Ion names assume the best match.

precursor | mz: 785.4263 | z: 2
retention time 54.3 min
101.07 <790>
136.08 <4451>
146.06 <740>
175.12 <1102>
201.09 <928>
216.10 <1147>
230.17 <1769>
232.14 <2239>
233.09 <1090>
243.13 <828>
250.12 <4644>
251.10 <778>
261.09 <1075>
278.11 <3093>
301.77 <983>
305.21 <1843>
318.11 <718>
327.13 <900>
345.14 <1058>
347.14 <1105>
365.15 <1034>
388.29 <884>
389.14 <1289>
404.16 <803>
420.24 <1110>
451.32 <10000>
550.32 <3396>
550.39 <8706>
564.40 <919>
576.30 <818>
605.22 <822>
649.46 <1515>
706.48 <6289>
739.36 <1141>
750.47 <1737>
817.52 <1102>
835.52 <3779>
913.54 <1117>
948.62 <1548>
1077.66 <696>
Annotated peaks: 451.32 (y1 +K(tmtpro)), 550.39 (y2 +V), 649.46 (y3 +V), 706.48 (y4 +G), 835.52 (y5 +E), 278.11 (b2 +NY), 365.15 (b3 +S), 817.52 (y5-H2O), 261.09 (b2-NH3), 347.14 (b3-H2O), 404.16 (b4-H2O), 605.22 (b6-NH3), 250.12 (a2), 201.09 (int(AE)), 216.10 (int(SGA)), 233.09 (int(YS-H2O)), 243.13 (int(EL)), 251.10 (int(YS)), 345.14 (int(SGAE)), 136.08 (Imm-Y), 305.21 (whole tag)
Hits:
#1 NYSGAELEGVVK(tmtpro)	almost certain, 99%
Molecular formula: C63[13C]7H113N15[15N]2O23 | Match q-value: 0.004 | Precursor neutral mass: 1568.838 Da

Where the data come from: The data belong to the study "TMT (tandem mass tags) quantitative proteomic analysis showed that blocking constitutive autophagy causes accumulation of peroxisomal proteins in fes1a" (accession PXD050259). Material from Arabidopsis thaliana was analysed. Experimental condition: material: seedlings; medium: MS solid medium. Cleaved with trypsin. Instrument = Q Exactive HF; fragmentation = HCD.